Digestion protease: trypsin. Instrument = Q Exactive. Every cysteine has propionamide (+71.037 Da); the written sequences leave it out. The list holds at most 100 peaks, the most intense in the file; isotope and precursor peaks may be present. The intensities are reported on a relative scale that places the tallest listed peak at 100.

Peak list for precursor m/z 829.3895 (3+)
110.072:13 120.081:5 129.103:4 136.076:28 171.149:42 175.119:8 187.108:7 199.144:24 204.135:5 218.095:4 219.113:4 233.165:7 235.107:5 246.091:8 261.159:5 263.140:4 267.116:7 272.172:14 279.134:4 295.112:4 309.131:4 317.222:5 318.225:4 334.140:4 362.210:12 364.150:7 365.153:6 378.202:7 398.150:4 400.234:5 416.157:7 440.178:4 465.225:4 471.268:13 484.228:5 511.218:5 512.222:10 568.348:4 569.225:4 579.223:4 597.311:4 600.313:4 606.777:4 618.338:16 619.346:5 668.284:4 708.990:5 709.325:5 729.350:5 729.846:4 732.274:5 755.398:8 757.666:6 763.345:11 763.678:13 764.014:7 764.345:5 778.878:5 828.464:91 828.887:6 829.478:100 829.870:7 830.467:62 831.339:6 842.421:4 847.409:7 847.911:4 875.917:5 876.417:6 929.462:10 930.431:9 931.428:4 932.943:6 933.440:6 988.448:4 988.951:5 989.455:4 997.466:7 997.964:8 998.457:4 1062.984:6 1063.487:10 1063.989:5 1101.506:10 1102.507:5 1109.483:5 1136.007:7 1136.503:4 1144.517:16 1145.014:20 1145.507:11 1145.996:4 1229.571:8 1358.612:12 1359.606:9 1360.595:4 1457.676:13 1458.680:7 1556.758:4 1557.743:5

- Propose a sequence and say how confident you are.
  - VVYMENGHVVEQGDSSHFAQPR (confidence 0.99)

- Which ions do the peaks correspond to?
  110.072 immonium H, 120.081 immonium F, 136.076 immonium Y, 171.149 a2, 175.119 y1, 199.144 b2, 219.113 FA internal, 263.140 VY internal, 267.116 YM-28 internal, 272.172 y2, 295.112 YM internal, 309.131 NGH internal, 362.210 b3, 378.202 y6^2+, 400.234 y3, 471.268 y4, 484.228 HFAQ internal, 606.777 y11-17^2+, 618.338 y5, 619.346 y5 M+1, 708.990 y19^3+, 709.325 y19^3+ M+1, 729.350 y13^2+, 729.846 y13^2+ M+1, 755.398 y6, 763.345 y20^3+, 763.678 y20^3+ M+1, 764.014 y20^3+ M+2, 764.345 y20^3+ M+3, 778.878 y14^2+, 842.421 y7, 847.409 y15^2+, 847.911 y15^2+ M+1, 875.917 y16^2+, 876.417 y16^2+ M+1, 929.462 y8, 930.431 b8, 931.428 b8 M+1, 932.943 y17^2+, 933.440 y17^2+ M+1, 988.448 y18-18^2+, 988.951 y18-18^2+ M+1, 989.455 y18-18^2+ M+2, 997.466 y18^2+, 997.964 y18^2+ M+1, 998.457 y18^2+ M+2, 1062.984 y19^2+, 1063.487 y19^2+ M+1, 1063.989 y19^2+ M+2, 1101.506 y10, 1102.507 y10 M+1, 1136.007 y20-17^2+, 1136.503 y20-17^2+ M+1, 1144.517 y20^2+, 1145.014 y20^2+ M+1, 1145.507 y20^2+ M+2, 1229.571 y11, 1358.612 y12, 1359.606 y12 M+1, 1457.676 y13, 1458.680 y13 M+1, 1556.758 y14